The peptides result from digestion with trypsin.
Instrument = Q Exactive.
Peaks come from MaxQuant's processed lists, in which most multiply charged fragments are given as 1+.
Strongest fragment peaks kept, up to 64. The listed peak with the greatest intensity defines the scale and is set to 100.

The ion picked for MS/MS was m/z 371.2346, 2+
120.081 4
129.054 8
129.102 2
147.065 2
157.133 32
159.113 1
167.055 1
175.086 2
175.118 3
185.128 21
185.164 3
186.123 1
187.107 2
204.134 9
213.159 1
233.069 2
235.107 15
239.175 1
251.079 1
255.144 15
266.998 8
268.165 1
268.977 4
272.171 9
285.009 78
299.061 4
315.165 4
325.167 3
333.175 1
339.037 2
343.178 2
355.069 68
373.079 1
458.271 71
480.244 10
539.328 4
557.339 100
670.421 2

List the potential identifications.
ALVSVPR (prob. 98%)

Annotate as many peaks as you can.
ion	m/z
a(2)	157.133
internal-VS-CO	159.113
y(1)	175.118
b(2)	185.128
internal-LV-CO	185.164
internal-VS	187.107
internal-LV	213.159
y(2)-NH3	255.144
y(2)	272.171
y(4)	458.271
y(5)-H2O	539.328
y(5)	557.339
y(6)	670.421

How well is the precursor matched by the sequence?
From the calculated m/z, 371.2345, an error of +0.2 ppm follows.